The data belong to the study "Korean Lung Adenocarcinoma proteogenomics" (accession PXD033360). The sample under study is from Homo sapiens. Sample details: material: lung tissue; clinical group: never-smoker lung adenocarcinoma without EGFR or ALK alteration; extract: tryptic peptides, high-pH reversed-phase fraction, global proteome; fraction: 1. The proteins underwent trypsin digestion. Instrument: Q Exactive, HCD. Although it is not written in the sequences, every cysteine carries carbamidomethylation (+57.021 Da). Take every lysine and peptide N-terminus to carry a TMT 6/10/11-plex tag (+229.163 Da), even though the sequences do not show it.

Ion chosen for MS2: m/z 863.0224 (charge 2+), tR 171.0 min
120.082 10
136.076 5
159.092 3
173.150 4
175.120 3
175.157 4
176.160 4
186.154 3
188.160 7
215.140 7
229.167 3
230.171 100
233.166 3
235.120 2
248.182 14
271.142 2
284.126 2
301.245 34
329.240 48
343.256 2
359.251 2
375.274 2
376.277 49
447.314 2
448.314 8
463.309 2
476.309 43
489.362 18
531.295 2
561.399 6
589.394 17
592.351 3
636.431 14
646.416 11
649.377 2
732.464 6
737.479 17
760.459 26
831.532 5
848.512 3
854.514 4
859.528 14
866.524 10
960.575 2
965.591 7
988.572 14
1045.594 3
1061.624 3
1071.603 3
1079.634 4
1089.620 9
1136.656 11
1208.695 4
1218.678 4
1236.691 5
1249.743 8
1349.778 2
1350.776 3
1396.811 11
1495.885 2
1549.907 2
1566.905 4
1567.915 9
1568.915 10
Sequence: VFLGNVETFIK (confidence 99%)
Molecular formula: C77[13C]8H135N15[15N]2O20; Bonds covered: 10 of 10; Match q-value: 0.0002; Source protein: Elongator complex protein 1 (ELP1, O95163); Protein's organism: Homo sapiens; Neutral mass: 1724.030 Da; Residues the ladder does not order: none
Ions assigned: imm(F) = 120.082, cleaved tag = 230.171, internal-GNV = 271.142, a1 = 301.245, b1 = 329.240, y1-NH3 = 359.251, y1 = 376.277, a2 = 448.314, b2 = 476.309, y2 = 489.362, a3 = 561.399, b3 = 589.394, y3 = 636.431, b4 = 646.416, a5 = 732.464, y4 = 737.479, b5 = 760.459, a6 = 831.532, y5-H2O = 848.512, precursor-NH3^2+ = 854.514, b6 = 859.528, y5 = 866.524, a7 = 960.575, y6 = 965.591, b7 = 988.572, y7-H2O = 1061.624, b8-H2O = 1071.603, y7 = 1079.634, b8 = 1089.620, y8 = 1136.656, a9 = 1208.695, b9-H2O = 1218.678, b9 = 1236.691, y9 = 1249.743, b10 = 1349.778, b10 13C = 1350.776, y10 = 1396.811